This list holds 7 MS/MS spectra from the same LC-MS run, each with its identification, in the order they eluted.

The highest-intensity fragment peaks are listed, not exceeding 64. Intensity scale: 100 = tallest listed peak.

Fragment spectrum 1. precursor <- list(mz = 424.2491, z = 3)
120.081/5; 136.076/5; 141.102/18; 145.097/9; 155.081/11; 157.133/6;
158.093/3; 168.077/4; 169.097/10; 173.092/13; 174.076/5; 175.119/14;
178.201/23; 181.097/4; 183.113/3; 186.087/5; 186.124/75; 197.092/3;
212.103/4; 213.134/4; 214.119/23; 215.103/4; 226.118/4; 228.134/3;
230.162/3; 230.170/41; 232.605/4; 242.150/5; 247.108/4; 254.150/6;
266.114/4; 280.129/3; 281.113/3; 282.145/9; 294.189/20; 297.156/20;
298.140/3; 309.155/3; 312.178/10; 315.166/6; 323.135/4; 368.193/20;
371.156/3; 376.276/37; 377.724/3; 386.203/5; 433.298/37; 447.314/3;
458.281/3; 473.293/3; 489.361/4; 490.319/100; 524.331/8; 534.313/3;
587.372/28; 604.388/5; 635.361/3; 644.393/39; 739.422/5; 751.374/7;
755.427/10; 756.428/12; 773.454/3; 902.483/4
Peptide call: NVTAIQGPGGK[TMT6plex]
Confidence in the match: 0.99
Modifications: a TMT 6/10/11-plex tag on K11
Theoretical neutral mass: 1269.7244 Da
Protein: Isocitrate dehydrogenase [NAD] subunit alpha, mitochondrial (Idh3a, Q9D6R2)
Taxon: Mus musculus
Identified fragments: 376.276 is y1 +K[TMT6plex]; 433.298 is y2 +G; 490.319 is y3 +G; 587.372 is y4 +P; 294.189 is y4++; 644.393 is y5 +G; 214.119 is b2 +NV; 315.166 is b3 +T; 386.203 is b4 +A; 473.293 is y3-NH3; 755.427 is y6-NH3; 197.092 is b2-NH3; 297.156 is b3-H2O; 298.140 is b3-NH3; 368.193 is b4-H2O; 186.124 is a2; 145.097 is TA-CO internal; 155.081 is GP internal; 158.093 is QG-CO internal; 173.092 is TA internal; 186.087 is QG internal; 212.103 is GPG internal; 242.150 is IQ internal; 230.170 is intact tag

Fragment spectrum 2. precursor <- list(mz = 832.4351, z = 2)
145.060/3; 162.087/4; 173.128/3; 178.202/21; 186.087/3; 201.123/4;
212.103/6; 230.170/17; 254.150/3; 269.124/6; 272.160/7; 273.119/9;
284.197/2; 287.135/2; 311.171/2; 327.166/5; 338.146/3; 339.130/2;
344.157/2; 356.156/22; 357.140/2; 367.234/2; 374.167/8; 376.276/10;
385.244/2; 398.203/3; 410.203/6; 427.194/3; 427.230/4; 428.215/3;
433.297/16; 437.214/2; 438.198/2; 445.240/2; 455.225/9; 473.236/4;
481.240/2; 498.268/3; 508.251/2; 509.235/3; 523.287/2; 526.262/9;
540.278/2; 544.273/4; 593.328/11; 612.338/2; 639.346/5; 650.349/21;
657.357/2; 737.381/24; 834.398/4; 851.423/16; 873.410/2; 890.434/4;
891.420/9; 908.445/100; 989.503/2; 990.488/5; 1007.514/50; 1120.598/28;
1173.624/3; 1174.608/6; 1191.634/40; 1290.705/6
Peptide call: SGQTVALVGNSGC[Carbamidomethyl]GK[TMT6plex]
Confidence in the match: 0.99
Modifications: carbamidomethylation on C13 and a TMT 6/10/11-plex tag on K15
Theoretical neutral mass: 1662.8562 Da
Identified fragments: 376.276 is y1 +K[TMT6plex]; 433.297 is y2 +G; 593.328 is y3 +C[Carbamidomethyl]; 650.349 is y4 +G; 737.381 is y5 +S; 851.423 is y6 +N; 908.445 is y7 +G; 1007.514 is y8 +V; 1120.598 is y9 +L; 1191.634 is y10 +A; 1290.705 is y11 +V; 145.060 is b2 +SG; 273.119 is b3 +Q; 374.167 is b4 +T; 473.236 is b5 +V; 544.273 is b6 +A; 657.357 is b7 +L; 834.398 is y6-NH3; 890.434 is y7-H2O; 891.420 is y7-NH3; 989.503 is y8-H2O; 990.488 is y8-NH3; 1173.624 is y10-H2O; 1174.608 is y10-NH3; 356.156 is b4-H2O; 357.140 is b4-NH3; 455.225 is b5-H2O; 526.262 is b6-H2O; 639.346 is b7-H2O; 445.240 is a5; 173.128 is TV-CO internal; 186.087 is GQ internal; 201.123 is TV internal; 254.150 is TVA-H2O internal; 269.124 is GQT-H2O internal; 272.160 is TVA internal; 284.197 is VAL internal; 287.135 is GQT internal; 385.244 is TVAL internal; 230.170 is intact tag

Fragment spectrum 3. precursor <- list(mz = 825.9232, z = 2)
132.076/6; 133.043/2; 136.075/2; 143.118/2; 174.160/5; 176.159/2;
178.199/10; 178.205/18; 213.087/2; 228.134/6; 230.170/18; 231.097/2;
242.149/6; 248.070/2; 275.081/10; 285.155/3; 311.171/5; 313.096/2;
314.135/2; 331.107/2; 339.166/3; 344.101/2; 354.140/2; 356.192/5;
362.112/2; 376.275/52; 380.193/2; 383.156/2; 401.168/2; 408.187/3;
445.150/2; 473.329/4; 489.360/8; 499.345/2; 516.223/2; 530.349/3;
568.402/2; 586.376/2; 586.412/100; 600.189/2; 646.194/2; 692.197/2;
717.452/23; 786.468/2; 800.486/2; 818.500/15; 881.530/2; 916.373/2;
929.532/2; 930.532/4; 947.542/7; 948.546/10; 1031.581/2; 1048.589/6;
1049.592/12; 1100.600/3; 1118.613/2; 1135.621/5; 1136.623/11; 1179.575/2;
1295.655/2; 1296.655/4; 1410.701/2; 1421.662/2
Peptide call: AGLNC[Carbamidomethyl]STETMPIK[TMT6plex]
Confidence in the match: 0.99
Modifications: carbamidomethylation on C5 and a TMT 6/10/11-plex tag on K13
Theoretical neutral mass: 1649.8320 Da
Protein: Eukaryotic translation initiation factor 2 subunit 1 (Eif2s1, Q6ZWX6)
Taxon: Mus musculus
Identified fragments: 376.275 is y1 +K[TMT6plex]; 489.360 is y2 +I; 586.412 is y3 +P; 717.452 is y4 +M; 818.500 is y5 +T; 947.542 is y6 +E; 1048.589 is y7 +T; 1135.621 is y8 +S; 1295.655 is y9 +C[Carbamidomethyl]; 242.149 is b3 +AGL; 356.192 is b4 +N; 516.223 is b5 +C[Carbamidomethyl]; 568.402 is y3-H2O; 800.486 is y5-H2O; 929.532 is y6-H2O; 339.166 is b4-NH3; 916.373 is b9-H2O; 213.087 is TE-H2O internal; 228.134 is LN internal; 231.097 is TE internal; 248.070 is C[Carbamidomethyl]S internal; 275.081 is NC[Carbamidomethyl] internal; 285.155 is GLN internal; 344.101 is NC[Carbamidomethyl]S-H2O internal; 362.112 is NC[Carbamidomethyl]S internal; 133.043 is C(cam) immonium; 230.170 is intact tag

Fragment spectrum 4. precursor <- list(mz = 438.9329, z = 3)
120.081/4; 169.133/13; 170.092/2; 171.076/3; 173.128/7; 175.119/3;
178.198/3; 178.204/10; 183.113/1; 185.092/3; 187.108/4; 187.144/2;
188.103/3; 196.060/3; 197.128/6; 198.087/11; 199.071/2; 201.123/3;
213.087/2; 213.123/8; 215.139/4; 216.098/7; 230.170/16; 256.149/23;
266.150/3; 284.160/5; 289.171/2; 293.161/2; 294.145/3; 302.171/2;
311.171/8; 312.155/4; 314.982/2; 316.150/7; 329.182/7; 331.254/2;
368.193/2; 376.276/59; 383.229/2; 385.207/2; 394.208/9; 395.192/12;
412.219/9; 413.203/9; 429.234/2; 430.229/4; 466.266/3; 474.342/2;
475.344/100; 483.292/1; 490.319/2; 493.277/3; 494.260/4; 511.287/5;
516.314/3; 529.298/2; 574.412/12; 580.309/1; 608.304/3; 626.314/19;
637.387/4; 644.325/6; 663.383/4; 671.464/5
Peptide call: QSLTVDPVVK[TMT6plex]
Confidence in the match: 0.99
Modifications: a TMT 6/10/11-plex tag on K10
Theoretical neutral mass: 1313.7758 Da
Protein: Heat shock 70 kDa protein 4 (Hspa4, Q61316)
Taxon: Mus musculus
Identified fragments: 376.276 is y1 +K[TMT6plex]; 475.344 is y2 +V; 574.412 is y3 +V; 671.464 is y4 +P; 216.098 is b2 +QS; 329.182 is b3 +L; 430.229 is b4 +T; 529.298 is b5 +V; 644.325 is b6 +D; 198.087 is b2-H2O; 199.071 is b2-NH3; 311.171 is b3-H2O; 312.155 is b3-NH3; 412.219 is b4-H2O; 413.203 is b4-NH3; 511.287 is b5-H2O; 626.314 is b6-H2O; 188.103 is a2; 169.133 is PV-CO internal; 173.128 is SL-CO internal; 183.113 is SL-H2O internal; 185.092 is DP-CO internal; 187.144 is LT-CO internal; 197.128 is PV internal; 201.123 is SL internal; 213.087 is DP internal; 215.139 is LT internal; 284.160 is SLT-H2O internal; 302.171 is SLT internal; 316.150 is TVD internal; 429.234 is LTVD internal; 230.170 is intact tag

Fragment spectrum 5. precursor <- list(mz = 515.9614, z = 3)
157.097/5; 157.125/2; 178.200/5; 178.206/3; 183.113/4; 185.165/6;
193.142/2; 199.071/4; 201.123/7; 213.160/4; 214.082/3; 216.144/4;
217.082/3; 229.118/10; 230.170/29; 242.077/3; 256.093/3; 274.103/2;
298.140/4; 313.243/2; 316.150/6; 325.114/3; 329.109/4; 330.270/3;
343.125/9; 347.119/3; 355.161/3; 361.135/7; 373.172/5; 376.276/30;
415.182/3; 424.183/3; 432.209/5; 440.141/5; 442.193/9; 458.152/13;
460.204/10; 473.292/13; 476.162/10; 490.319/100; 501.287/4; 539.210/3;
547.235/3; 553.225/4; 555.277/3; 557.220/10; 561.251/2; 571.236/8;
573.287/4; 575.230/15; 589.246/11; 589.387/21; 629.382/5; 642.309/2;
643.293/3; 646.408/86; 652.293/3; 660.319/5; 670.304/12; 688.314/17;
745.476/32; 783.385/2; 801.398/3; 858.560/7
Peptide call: IDSGSEVIVGVNK[TMT6plex]
Confidence in the match: 0.99
Modifications: a TMT 6/10/11-plex tag on K13
Theoretical neutral mass: 1544.8613 Da
Protein: Methylmalonyl-CoA mutase, mitochondrial (Mmut, P16332)
Taxon: Mus musculus
Identified fragments: 376.276 is y1 +K[TMT6plex]; 490.319 is y2 +N; 589.387 is y3 +V; 646.408 is y4 +G; 745.476 is y5 +V; 858.560 is y6 +I; 229.118 is b2 +ID; 316.150 is b3 +S; 373.172 is b4 +G; 460.204 is b5 +S; 589.246 is b6 +E; 688.314 is b7 +V; 801.398 is b8 +I; 473.292 is y2-NH3; 629.382 is y4-NH3; 298.140 is b3-H2O; 355.161 is b4-H2O; 442.193 is b5-H2O; 571.236 is b6-H2O; 670.304 is b7-H2O; 783.385 is b8-H2O; 201.123 is a2; 432.209 is a5; 561.251 is a6; 660.319 is a7; 157.097 is VG internal; 185.165 is VI-CO internal; 199.071 is SE-H2O internal; 213.160 is VI internal; 217.082 is SE internal; 256.093 is GSE-H2O internal; 274.103 is GSE internal; 347.119 is DSGS internal; 361.135 is SGSE internal; 230.170 is intact tag

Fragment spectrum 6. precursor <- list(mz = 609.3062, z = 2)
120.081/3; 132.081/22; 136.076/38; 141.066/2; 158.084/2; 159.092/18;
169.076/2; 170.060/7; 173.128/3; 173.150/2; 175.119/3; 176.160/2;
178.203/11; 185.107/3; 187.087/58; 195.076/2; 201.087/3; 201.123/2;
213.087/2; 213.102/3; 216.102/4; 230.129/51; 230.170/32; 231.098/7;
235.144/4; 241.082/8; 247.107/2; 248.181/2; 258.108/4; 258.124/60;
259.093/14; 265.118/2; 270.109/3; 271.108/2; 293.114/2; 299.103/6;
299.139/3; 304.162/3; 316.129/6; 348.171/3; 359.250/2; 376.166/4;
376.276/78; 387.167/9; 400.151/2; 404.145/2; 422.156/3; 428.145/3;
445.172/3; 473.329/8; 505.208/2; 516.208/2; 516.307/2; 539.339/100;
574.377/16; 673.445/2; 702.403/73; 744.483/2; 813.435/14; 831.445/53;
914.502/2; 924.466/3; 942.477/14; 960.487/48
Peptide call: AWEEYYK[TMT6plex]
Confidence in the match: 0.95
Modifications: a TMT 6/10/11-plex tag on K7
Theoretical neutral mass: 1216.5967 Da
Identified fragments: 376.276 is y1 +K[TMT6plex]; 539.339 is y2 +Y; 702.403 is y3 +Y; 831.445 is y4 +E; 960.487 is y5 +E; 258.124 is b2 +AW; 387.167 is b3 +E; 516.208 is b4 +E; 359.250 is y1-NH3; 813.435 is y4-H2O; 942.477 is y5-H2O; 230.129 is a2; 231.098 is EE-CO internal; 241.082 is EE-H2O internal; 259.093 is EE internal; 265.118 is EY-CO internal; 293.114 is EY internal; 316.129 is WE internal; 404.145 is EEY-H2O internal; 422.156 is EEY internal; 445.172 is WEE internal; 136.076 is Y immonium; 159.092 is W immonium; 230.170 is intact tag

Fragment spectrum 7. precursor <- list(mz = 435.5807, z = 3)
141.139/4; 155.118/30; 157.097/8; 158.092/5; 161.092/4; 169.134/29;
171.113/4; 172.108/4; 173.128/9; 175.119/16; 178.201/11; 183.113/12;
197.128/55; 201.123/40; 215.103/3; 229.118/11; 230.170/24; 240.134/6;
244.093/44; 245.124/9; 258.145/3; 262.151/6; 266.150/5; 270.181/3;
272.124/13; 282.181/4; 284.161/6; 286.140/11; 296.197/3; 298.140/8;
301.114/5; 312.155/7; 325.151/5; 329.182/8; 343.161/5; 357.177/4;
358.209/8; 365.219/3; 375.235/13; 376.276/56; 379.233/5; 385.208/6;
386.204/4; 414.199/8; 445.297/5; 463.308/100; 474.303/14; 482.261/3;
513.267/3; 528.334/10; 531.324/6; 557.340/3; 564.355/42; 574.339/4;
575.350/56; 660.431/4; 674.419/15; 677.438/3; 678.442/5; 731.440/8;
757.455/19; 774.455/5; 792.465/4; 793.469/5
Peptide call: AGDLGVDLTSK[TMT6plex]
Confidence in the match: 0.99
Modifications: a TMT 6/10/11-plex tag on K11
Theoretical neutral mass: 1303.7186 Da
Protein: Electron transfer flavoprotein subunit beta (Etfb, Q9DCW4)
Taxon: Mus musculus
Identified fragments: 376.276 is y1 +K[TMT6plex]; 463.308 is y2 +S; 564.355 is y3 +T; 677.438 is y4 +L; 792.465 is y5 +D; 531.324 is y8++ +LGV; 244.093 is b3 +AGD; 357.177 is b4 +L; 414.199 is b5 +G; 513.267 is b6 +V; 445.297 is y2-H2O; 774.455 is y5-H2O; 329.182 is a4; 386.204 is a5; 270.181 is LGV internal; 272.124 is GVD internal; 286.140 is GDL internal; 343.161 is GDLG internal; 385.208 is DLGV internal; 230.170 is intact tag

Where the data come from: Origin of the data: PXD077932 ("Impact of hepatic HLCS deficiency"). Species of origin: Mus musculus. Sample conditions: run type: fraction series; material: liver; genotype: Hlcs floxed; time: 24 h fasted; tmt mix: eGFP-injected control and iCre-injected Hlcs liver knockout; fraction: 20. enzyme=trypsin. Instrument and fragmentation method: Orbitrap Fusion Lumos, HCD.